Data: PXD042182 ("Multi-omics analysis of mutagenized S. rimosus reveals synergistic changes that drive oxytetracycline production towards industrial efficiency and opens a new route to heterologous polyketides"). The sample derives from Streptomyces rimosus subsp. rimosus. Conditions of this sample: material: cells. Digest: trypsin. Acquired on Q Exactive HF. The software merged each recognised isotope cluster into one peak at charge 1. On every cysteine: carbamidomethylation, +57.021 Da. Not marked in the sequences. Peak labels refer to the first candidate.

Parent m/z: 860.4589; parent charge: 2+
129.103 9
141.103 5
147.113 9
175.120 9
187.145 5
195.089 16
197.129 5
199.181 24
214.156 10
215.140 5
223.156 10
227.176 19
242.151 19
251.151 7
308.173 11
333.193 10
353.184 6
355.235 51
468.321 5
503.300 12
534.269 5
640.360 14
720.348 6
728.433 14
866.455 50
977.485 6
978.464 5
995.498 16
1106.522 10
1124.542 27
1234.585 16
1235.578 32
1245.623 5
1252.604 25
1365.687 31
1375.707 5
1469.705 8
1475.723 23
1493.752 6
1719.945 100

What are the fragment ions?
y1 +K 147.113; y2 +W 333.193; y4 +GL 503.300; y5 +H 640.360; y7 +PE 866.455; y8 +E 995.498; y9 +E 1124.542; y10 +Q 1252.604; y11 +I 1365.687; y12 +Q 1493.752; b2 +LL 227.176; b3 +Q 355.235; b4 +I 468.321; y1-H2O 129.103; y8-H2O 977.485; y8-NH3 978.464; y9-H2O 1106.522; y10-H2O 1234.585; y10-NH3 1235.578; y12-H2O 1475.723; a2 199.181; int(HG) 195.089; int(LQ-CO) 214.156; int(LQ) 242.151; int(HGL) 308.173; int(PEHGL) 534.269; int(PEHGLW) 720.348

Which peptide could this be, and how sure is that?
#1 LLQIQEEPEHGLWK (confidence 99%)

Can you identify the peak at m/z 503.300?
mz=503.300; ion=y4; description=the last 4 residues (GLWK), charge 1+

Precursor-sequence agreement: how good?
Calculated m/z: 860.4569; error: +2.4 ppm.